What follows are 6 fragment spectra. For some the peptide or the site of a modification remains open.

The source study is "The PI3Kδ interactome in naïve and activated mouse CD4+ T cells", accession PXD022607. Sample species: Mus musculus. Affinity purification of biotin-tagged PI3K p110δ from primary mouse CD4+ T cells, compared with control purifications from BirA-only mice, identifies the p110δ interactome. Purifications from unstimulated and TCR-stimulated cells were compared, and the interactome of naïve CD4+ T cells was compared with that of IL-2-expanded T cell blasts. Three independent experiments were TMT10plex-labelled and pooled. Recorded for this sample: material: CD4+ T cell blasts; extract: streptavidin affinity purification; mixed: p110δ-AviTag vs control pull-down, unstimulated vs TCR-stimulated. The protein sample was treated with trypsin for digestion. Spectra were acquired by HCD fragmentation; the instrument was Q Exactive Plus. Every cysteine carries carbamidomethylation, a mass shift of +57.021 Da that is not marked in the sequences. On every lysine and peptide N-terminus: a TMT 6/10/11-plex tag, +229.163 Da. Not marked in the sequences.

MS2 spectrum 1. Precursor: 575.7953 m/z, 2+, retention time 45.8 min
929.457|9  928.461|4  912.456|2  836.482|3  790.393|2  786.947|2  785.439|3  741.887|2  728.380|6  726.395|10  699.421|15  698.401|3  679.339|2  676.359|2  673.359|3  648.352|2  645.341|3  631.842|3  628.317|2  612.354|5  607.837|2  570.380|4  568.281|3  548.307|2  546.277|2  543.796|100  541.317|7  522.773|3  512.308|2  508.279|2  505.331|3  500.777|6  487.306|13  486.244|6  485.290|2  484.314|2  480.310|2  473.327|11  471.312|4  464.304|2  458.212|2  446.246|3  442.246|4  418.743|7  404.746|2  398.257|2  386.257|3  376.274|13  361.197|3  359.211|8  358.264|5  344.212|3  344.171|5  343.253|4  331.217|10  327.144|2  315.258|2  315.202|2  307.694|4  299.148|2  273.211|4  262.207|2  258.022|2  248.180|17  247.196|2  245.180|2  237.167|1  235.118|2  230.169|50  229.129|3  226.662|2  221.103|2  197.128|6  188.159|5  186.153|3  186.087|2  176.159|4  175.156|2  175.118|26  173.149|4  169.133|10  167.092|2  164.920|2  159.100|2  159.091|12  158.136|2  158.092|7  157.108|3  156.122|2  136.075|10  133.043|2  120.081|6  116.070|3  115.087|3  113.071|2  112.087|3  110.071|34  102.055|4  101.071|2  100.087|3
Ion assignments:
| m/z | ion |
|---|---|
| 175.118 | y(1) |
| 361.197 | y(2) |
| 546.277 | y(4) |
| 645.341 | y(5) |
| 359.211 | b(1) |
| 790.393 | b(5) |
| 157.108 | y(1)-18 |
| 158.092 | y(1)-17 |
| 344.171 | y(2)-17 |
| 458.212 | y(3)-17 |
| 628.317 | y(5)-17 |
| 728.380 | y(6)-64 |
| 442.246 | b(2)-64 |
| 541.317 | b(3)-64 |
| 612.354 | b(4)-64 |
| 726.395 | b(5)-64 |
| 331.217 | a(1) |
| 543.796 | parent-64^2 |
| 102.055 | E immonium |
| 112.087 | R-17 immonium |
| 159.091 | W immonium |
| 230.169 | cleaved tag |
Putative peptide: EM(ox)VANWR
How sure: probable

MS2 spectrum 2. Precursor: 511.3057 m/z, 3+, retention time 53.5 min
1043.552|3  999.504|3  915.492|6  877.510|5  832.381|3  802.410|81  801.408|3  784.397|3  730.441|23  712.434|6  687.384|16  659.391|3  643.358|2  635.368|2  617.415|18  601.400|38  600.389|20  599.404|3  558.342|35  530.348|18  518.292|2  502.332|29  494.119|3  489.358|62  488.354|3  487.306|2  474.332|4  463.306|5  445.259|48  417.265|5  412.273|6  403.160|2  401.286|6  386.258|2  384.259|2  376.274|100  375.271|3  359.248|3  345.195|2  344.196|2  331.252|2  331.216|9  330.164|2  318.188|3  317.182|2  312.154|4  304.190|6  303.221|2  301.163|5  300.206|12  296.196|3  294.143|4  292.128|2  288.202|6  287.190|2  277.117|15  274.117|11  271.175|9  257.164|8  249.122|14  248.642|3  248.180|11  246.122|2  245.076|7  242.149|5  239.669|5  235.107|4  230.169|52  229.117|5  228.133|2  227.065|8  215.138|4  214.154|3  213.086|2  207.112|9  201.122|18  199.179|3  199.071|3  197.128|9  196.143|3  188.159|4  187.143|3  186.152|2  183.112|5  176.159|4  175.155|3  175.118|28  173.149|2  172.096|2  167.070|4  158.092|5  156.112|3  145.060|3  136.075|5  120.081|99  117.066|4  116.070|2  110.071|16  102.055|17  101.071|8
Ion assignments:
| m/z | ion |
|---|---|
| 376.274 | y(1) |
| 489.358 | y(2) |
| 617.415 | y(3) |
| 331.216 | b(1) |
| 445.259 | b(2) |
| 558.342 | b(3) |
| 687.384 | b(4) |
| 802.410 | b(5) |
| 915.492 | b(6) |
| 1043.552 | b(7) |
| 359.248 | y(1)-17 |
| 599.404 | y(3)-18 |
| 600.389 | y(3)-17 |
| 784.397 | b(5)-18 |
| 303.221 | a(1) |
| 417.265 | a(2) |
| 530.348 | a(3) |
| 659.391 | a(4) |
| 101.071 | Q immonium |
| 102.055 | E immonium |
| 230.169 | cleaved tag |
Putative peptide: TNIEDLQIK
How sure: confident

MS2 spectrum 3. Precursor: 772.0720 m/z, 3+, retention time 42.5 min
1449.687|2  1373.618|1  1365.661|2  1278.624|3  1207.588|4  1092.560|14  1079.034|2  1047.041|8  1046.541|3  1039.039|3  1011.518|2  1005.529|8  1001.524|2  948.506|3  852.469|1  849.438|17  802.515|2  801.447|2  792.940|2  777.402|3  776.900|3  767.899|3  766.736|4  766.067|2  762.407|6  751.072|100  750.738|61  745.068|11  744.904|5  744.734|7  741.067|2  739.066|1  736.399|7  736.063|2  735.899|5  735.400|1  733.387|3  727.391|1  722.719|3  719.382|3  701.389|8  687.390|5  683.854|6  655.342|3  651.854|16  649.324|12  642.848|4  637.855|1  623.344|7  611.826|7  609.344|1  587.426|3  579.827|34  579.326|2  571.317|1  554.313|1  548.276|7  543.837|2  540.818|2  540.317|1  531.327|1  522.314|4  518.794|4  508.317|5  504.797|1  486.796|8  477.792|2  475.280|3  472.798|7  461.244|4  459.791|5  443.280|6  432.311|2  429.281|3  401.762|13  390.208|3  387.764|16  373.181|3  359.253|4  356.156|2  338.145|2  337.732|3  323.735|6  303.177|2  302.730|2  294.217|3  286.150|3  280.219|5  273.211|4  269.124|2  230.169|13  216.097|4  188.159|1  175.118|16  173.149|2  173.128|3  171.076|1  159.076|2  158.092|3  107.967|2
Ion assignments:
| m/z | ion |
|---|---|
| 175.118 | y(1) |
| 303.177 | y(2) |
| 390.208 | y(3) |
| 461.244 | y(4) |
| 548.276 | y(5) |
| 649.324 | y(6) |
| 762.407 | y(7) |
| 849.438 | y(8) |
| 948.506 | y(9) |
| 1005.529 | y(10) |
| 1092.560 | y(11) |
| 1207.588 | y(12) |
| 1278.624 | y(13) |
| 1365.661 | y(14) |
| 587.426 | b(1) |
| 294.217 | b(1)^2 |
| 337.732 | b(2)^2 |
| 802.515 | b(3) |
| 401.762 | b(3)^2 |
| 475.280 | b(4)^2 |
| 518.794 | b(5)^2 |
| 554.313 | b(6)^2 |
| 611.826 | b(7)^2 |
| 655.342 | b(8)^2 |
| 683.854 | b(9)^2 |
| 733.387 | b(10)^2 |
| 776.900 | b(11)^2 |
| 158.092 | y(1)-17 |
| 286.150 | y(2)-17 |
| 373.181 | y(3)-17 |
| 767.899 | b(11)-18^2 |
| 750.738 | parent-64^3 |
| 766.067 | parent-18^3 |
| 230.169 | cleaved tag |
| 751.072 | parent-64^3 iso1 |
| 777.402 | b(11)^2 iso1 |
Putative peptide: KSQM(ox)SADSGVSLTSASQR
How sure: confident

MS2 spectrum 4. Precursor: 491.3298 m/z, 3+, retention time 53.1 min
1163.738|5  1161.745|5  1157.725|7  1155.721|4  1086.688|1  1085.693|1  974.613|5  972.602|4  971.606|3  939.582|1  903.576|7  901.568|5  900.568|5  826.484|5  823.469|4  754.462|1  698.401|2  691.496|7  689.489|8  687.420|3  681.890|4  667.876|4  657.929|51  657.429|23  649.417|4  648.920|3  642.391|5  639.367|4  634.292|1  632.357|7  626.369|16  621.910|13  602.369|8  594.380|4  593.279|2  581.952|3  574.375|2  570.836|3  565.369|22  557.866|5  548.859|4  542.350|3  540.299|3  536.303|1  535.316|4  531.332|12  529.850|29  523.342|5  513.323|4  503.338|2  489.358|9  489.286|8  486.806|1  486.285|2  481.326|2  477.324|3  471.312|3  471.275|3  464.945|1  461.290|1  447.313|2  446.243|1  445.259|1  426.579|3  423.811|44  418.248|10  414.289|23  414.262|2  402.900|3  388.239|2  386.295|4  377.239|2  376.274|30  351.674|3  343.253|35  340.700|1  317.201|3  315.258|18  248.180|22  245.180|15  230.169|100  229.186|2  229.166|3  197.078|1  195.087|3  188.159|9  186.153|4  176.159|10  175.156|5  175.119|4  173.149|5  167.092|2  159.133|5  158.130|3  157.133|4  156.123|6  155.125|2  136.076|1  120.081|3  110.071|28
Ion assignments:
| m/z | ion |
|---|---|
| 376.274 | y(1) |
| 489.358 | y(2) |
| 245.180 | y(2)^2 |
| 423.811 | y(3)^2 |
| 481.326 | y(4)^2 |
| 529.850 | y(5)^2 |
| 565.369 | y(6)^2 |
| 343.253 | b(1) |
| 414.289 | b(2) |
| 626.369 | b(4) |
| 548.859 | b(6)^2 |
| 315.258 | a(1) |
| 386.295 | a(2) |
| 230.169 | cleaved tag |
Putative peptide: LAPDKLK
How sure: probable

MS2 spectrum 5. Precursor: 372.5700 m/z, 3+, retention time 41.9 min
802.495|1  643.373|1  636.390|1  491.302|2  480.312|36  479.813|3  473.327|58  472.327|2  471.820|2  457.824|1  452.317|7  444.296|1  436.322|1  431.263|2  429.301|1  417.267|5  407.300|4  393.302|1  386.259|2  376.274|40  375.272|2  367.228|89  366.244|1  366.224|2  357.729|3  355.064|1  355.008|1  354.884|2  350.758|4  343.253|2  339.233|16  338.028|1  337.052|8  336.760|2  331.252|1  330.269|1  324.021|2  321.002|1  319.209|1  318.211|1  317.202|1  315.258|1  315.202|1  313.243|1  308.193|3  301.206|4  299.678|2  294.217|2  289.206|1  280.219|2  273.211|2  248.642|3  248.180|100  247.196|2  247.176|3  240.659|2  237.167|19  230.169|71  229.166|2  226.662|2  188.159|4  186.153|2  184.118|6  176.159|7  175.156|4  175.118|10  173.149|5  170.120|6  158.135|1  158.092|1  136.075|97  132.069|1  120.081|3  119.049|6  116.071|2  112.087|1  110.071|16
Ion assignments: no ion series assigned
Putative peptide: unassigned

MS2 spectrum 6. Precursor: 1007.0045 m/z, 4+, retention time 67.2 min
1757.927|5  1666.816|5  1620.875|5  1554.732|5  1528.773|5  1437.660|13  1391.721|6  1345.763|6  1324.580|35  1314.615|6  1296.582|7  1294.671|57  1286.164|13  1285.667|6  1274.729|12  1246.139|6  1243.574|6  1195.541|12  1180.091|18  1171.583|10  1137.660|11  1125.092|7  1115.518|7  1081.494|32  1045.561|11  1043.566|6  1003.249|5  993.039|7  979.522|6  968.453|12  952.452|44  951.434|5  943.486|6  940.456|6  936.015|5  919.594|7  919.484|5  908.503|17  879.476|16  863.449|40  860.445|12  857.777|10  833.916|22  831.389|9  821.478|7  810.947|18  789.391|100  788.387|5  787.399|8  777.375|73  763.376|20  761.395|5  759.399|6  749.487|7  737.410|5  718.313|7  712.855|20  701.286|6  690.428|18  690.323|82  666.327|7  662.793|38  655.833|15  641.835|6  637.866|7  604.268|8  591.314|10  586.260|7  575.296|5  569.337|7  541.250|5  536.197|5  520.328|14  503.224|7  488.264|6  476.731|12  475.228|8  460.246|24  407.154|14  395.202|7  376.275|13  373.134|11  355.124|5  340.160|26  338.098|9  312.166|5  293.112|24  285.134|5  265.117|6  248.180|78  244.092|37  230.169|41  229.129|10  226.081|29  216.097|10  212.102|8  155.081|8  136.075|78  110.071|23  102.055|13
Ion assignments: no ion series assigned
Putative peptide: no peptide assigned